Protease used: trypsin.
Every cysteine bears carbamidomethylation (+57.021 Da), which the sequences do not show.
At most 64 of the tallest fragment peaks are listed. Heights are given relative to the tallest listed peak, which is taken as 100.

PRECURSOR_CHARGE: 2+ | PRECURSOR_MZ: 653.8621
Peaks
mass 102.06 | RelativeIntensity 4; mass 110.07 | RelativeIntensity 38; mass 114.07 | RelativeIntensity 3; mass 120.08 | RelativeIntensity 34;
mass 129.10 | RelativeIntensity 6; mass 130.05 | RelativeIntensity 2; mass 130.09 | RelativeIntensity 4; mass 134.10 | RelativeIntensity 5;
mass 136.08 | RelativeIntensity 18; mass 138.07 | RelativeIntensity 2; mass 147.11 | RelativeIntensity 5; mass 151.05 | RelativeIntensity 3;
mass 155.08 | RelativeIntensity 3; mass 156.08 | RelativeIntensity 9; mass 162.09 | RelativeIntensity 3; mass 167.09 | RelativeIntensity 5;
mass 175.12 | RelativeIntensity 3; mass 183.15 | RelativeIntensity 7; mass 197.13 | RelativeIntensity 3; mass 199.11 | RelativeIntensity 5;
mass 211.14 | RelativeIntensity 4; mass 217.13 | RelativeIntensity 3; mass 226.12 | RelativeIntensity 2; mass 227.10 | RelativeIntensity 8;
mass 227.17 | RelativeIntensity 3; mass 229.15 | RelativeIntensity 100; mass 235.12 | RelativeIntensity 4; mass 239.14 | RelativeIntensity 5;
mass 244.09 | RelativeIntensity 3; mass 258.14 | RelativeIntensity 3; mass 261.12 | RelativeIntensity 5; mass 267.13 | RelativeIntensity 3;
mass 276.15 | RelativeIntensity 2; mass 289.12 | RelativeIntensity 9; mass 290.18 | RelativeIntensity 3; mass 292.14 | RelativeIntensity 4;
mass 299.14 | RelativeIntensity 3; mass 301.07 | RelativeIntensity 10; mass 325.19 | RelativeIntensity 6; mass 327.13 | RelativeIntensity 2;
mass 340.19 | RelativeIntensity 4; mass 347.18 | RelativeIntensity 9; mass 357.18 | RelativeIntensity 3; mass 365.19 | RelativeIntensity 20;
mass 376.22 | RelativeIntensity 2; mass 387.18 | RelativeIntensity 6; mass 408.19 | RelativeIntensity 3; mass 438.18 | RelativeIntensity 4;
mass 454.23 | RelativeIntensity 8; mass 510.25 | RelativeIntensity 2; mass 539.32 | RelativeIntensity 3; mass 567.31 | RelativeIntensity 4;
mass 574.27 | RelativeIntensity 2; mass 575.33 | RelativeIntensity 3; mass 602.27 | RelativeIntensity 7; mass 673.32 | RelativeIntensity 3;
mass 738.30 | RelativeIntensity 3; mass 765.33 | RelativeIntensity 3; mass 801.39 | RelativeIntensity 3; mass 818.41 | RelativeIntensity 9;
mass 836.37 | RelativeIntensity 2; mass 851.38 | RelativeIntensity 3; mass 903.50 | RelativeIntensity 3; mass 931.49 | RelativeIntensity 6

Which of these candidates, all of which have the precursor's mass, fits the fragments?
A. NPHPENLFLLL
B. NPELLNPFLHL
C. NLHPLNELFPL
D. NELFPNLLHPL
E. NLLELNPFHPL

The answer is C, NLHPLNELFPL. b and y ions with a match: 0 for A, 2 for B, 6 for C, 3 for D and 1 for E.

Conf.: 0.98
Ion assignments: immonium E = 102.06 | immonium H = 110.07 | immonium F = 120.08 | y2-H2O+ = 211.14 | y2+ = 229.15 | internal HP = 235.12 | internal NE = 244.09 | internal PLN = 325.19 | b3-H2O+ = 347.18 | internal LNE = 357.18 | b3+ = 365.19 | y3+ = 376.22 | internal PLNE = 454.23 | internal PLNEL = 567.31 | b5+ = 575.33 | b7-NH3+ = 801.39 | b7+ = 818.41 | a8+ = 903.50 | b8+ = 931.49